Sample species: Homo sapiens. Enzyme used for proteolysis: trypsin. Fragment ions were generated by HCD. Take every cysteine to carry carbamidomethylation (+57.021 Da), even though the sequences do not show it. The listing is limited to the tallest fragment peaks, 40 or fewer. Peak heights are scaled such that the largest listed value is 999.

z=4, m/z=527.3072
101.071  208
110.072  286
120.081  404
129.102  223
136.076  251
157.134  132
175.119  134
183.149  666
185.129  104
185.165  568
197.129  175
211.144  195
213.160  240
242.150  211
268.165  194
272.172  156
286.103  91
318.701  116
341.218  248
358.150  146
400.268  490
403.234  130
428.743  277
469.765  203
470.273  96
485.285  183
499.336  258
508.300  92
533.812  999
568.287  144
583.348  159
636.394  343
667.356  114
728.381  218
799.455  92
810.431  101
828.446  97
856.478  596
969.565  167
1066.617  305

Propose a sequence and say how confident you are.
VLQLSDTAIVPIGYHVPRK, probability 0.99

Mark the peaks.
101.071 imm. Q, 110.072 imm. H, 129.102 y1-H2O, 136.076 imm. Y, 157.134 internal-AI-CO, 183.149 internal-PI-CO, 185.129 internal-AI, 185.165 a2, 197.129 internal-VP, 211.144 internal-PI, 213.160 b2, 242.150 internal-LQ, 268.165 internal-PIG, 318.701 y5(2+), 341.218 b3, 358.150 internal-GYH, 400.268 y3, 428.743 y7(2+), 485.285 y8(2+), 499.336 y4, 533.812 y9(2+), 568.287 internal-PIGYH, 583.348 y10(2+), 636.394 y5, 667.356 internal-PIGYHV, 799.455 y6, 810.431 b8-H2O, 828.446 b8, 856.478 y7, 969.565 y8, 1066.617 y9

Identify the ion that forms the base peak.
mz=533.812; ion=y9(2+); description=the last 9 residues (PIGYHVPRK), charge 2+